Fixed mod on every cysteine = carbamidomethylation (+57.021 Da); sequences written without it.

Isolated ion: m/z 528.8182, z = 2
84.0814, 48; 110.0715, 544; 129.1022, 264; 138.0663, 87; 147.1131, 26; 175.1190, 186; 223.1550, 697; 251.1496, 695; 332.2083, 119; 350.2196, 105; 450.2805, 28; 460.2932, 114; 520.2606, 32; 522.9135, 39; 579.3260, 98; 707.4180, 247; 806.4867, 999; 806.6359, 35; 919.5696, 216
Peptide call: HIVKEFKR - confident, 99%
Modifications: none
Theoretical neutral mass: 1055.6240 Da
Bonds covered: 6 of 7
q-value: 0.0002
Protein's organism: Homo sapiens
Observed mass: 1055.622 Da
Order not fixed by the main ion series: F6-K7
Assigned peaks:
84.0814 → immonium K-17
110.0715 → immonium H
175.1190 → y1
223.1550 → a2
251.1496 → b2
332.2083 → b3-18
350.2196 → b3
450.2805 → y3
460.2932 → y7(2+)
579.3260 → y4
707.4180 → y5
806.4867 → y6
919.5696 → y7

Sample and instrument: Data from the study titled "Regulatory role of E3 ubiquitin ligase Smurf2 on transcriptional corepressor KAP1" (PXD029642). This sample is of Homo sapiens origin. Sample details: strain: HEK293T; material: cells; genotype: FLAG-KAP1 overexpression. Digestion was done with trypsin. Acquired on Q Exactive with HCD.